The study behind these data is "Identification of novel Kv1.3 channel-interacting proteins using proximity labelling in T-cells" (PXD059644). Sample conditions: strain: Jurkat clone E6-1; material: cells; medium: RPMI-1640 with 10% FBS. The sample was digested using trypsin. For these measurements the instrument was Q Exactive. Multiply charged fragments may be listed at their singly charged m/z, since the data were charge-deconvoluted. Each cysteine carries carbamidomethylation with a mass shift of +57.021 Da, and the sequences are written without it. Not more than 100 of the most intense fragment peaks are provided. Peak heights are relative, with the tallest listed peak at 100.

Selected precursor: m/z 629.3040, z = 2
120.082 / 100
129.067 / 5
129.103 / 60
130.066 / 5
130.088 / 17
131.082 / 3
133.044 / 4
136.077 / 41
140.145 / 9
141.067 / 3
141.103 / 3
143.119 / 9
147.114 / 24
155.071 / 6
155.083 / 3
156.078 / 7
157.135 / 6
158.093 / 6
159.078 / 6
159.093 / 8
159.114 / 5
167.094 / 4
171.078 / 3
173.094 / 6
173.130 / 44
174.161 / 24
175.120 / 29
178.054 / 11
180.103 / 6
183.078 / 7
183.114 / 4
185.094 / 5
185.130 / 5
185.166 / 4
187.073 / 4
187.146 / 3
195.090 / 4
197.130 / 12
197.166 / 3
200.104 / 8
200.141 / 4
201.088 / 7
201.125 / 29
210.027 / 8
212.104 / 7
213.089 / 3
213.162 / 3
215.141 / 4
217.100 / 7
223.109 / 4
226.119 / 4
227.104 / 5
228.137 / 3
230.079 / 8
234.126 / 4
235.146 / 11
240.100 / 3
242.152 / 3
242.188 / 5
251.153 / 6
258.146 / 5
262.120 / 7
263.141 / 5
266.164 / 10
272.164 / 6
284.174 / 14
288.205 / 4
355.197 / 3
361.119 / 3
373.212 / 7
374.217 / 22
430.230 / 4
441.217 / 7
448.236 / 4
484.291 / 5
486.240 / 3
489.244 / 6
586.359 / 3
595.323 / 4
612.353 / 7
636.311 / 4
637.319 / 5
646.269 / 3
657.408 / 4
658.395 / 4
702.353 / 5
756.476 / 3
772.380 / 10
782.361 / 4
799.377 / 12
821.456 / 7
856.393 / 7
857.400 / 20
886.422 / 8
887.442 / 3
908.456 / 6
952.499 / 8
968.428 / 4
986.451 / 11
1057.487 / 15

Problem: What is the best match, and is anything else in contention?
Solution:
#1 [-17.0265]-QLFNCQSLHK	firm

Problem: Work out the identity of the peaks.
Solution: 120.082 Imm-F | 129.103 y1-H2O | 130.088 y1-NH3 | 133.044 Imm-C(cam) | 147.114 y1 | 197.130 a2 | 266.164 y2-H2O | 284.174 y2 | 484.291 y4 | 486.240 b4 | 595.323 y5-NH3 | 612.353 y5 | 646.269 b5 | 772.380 y6 | 886.422 y7

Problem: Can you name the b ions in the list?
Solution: b4 and b5.

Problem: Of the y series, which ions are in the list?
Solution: y1, y2, y4, y5, y6 and y7.

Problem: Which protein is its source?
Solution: Erbin (ERBIN, Q96RT1), residues 64 to 73.